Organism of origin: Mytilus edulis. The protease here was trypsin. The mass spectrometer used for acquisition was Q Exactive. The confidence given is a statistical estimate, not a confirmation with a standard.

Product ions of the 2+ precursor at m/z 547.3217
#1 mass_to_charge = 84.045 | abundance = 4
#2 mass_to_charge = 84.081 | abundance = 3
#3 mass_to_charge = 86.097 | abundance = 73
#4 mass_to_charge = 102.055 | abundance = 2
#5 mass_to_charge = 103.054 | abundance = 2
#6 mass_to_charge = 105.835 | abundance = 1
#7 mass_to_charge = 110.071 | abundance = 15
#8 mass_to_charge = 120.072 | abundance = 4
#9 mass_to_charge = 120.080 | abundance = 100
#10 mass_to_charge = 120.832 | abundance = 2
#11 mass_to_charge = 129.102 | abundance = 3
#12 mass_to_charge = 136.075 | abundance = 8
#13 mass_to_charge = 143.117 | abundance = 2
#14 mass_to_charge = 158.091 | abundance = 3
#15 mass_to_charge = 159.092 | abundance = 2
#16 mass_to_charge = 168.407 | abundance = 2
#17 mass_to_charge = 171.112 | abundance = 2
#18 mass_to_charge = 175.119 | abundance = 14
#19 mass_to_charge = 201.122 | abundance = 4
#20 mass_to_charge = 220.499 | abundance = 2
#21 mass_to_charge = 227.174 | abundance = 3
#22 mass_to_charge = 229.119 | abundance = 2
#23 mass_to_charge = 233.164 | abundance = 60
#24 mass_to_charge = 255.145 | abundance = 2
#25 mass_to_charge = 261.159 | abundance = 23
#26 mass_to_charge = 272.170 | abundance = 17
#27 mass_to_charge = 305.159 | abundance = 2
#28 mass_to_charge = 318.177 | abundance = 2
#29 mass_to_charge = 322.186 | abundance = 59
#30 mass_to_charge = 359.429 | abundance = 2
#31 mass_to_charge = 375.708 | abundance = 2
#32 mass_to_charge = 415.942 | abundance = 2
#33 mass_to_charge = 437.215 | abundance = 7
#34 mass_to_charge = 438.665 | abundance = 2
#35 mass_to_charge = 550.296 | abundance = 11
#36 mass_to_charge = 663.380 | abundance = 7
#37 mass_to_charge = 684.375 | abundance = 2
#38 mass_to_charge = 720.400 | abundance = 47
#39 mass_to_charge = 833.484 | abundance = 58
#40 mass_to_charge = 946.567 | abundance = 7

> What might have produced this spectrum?
FLLGLLDFR
How sure: 0.99
Also possible: none in contention

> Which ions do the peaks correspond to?
120.080 immonium F, 86.097 immonium L/I, 233.164 a2, 322.186 y2, 833.484 y7, 720.400 y6, 261.159 b2, 175.119 y1, 550.296 y4, 437.215 y3, 663.380 y5, 946.567 y8, 201.122 int LD-CO, 158.091 y1-NH3, 227.174 int LL, 305.159 y2-NH3, 143.117 int LG-CO, 171.112 int LG, 229.119 int LD

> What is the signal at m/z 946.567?
The annotation at m/z 946.567 is y8, which stands for the last 8 residues (LLGLLDFR), charge 1+.

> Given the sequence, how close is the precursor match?
theoretical_mz=547.3239; error=-3.9 ppm.

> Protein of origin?
DOCK9_10_11 (MEDL_69289, A0A8S3VSX7), residues 365 to 373.

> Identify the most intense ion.
The peak at m/z 120.080 belongs to immonium F, i.e. the immonium ion of phenylalanine.